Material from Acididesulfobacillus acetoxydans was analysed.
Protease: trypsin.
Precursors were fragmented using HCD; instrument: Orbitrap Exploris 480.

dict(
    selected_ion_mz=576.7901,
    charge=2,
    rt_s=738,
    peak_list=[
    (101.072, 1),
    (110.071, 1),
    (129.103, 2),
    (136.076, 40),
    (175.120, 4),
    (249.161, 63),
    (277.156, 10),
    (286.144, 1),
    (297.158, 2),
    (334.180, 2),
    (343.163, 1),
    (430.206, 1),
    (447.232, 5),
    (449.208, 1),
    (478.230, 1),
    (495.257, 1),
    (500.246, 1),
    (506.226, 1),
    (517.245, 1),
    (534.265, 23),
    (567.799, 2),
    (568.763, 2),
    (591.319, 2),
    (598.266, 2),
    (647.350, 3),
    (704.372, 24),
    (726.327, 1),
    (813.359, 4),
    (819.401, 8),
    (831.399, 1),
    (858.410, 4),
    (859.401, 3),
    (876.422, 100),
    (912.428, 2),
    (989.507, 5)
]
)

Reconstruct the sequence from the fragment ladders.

Neutral mass 1151.566 Da (precursor m/z 576.7901, 2+).

Take water plus a proton (19.018) as the start and read the y series from the C-terminus:
y1 175.120: +156.102 = R
y(n) 447.232: +272.112 = a gap that this step does not resolve
y(n) 534.265: +87.033 = S
y(n) 647.350: +113.085 = L/I
y(n) 704.372: +57.022 = G
y(n) 819.401: +115.029 = D
y(n) 876.422: +57.021 = G
y(n) 989.507: +113.085 = L/I
Spacing between the final y ion and MH+: 163.07 = Y

b ions read from the N-terminal end; the starting point is a proton (1.007):
b2 277.156: +276.149 = a gap that could be L/I + Y
b3 334.180: +57.024 = G
b4 449.208: +115.028 = D
b5 506.226: +57.018 = G

Partial sequence: YLGDGLS[gap 272.112]R. L = Leu or Ile.

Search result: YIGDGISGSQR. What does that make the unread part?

272.112: GSQ, 272.112 by calculation
The peptide's calculated mass is 1151.557 Da.

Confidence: firm, 99%
Peak assignments: 876.422 is y9; 249.161 is a2; 136.076 is Imm-Y; 704.372 is y7; 534.265 is y5; 277.156 is b2; 819.401 is y8; 989.507 is y10; 447.232 is y4; 858.410 is y9-H2O; 175.120 is y1; 647.350 is y6; 859.401 is y9-NH3; 334.180 is b3; 517.245 is y5-NH3; 430.206 is y4-NH3; 478.230 is a5; 506.226 is b5; 449.208 is b4; 101.072 is Imm-Q; 495.257 is y10²⁺; 343.163 is int. IGDG
Likely also present: QNVSQYEMR [z=2] - 598.266 is y4; 726.327 is y5; 813.359 is y6; 912.428 is y7